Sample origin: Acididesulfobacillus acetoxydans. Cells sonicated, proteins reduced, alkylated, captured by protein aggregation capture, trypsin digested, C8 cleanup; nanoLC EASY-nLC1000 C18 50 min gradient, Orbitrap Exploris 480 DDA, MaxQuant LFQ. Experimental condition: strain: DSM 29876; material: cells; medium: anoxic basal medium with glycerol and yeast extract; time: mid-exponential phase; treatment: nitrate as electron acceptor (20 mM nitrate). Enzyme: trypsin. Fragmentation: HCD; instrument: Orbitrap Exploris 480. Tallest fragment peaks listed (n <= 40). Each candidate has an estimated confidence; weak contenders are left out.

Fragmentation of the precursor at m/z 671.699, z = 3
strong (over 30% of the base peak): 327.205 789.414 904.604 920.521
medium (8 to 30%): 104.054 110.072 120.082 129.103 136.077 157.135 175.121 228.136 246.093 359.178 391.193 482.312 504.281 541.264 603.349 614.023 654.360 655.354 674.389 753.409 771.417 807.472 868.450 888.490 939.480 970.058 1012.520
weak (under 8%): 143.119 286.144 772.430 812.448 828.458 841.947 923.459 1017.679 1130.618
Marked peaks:
175.121 → y1
391.193 → y3
504.281 → y4
603.349 → y5
674.389 → y6
789.414 → y7
888.490 → y8
1130.618 → y10
771.417 → y14^2+
246.093 → b2
359.178 → b3
1012.520 → b9
286.144 → internal VDA
541.264 → internal PKGEE
104.054 → imm(M)
Leading candidate: MNLLPKGEEIVDAVISER, near certain, 99%
Modified residues: none
Formula: C87H149N23O29S
Calculated monoisotopic mass: 2012.0612 Da
Intensity explained: 36%
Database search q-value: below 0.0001
Protein match: MarR-type HTH domain protein (DEACI_0139, A0A8S0VVH8)
Protein positions: 96-113
Protein's organism: Acididesulfobacillus acetoxydans
Precursor neutral mass: 2012.075 Da
Order taken from the database: M1-N2, P5-E8, S16-E17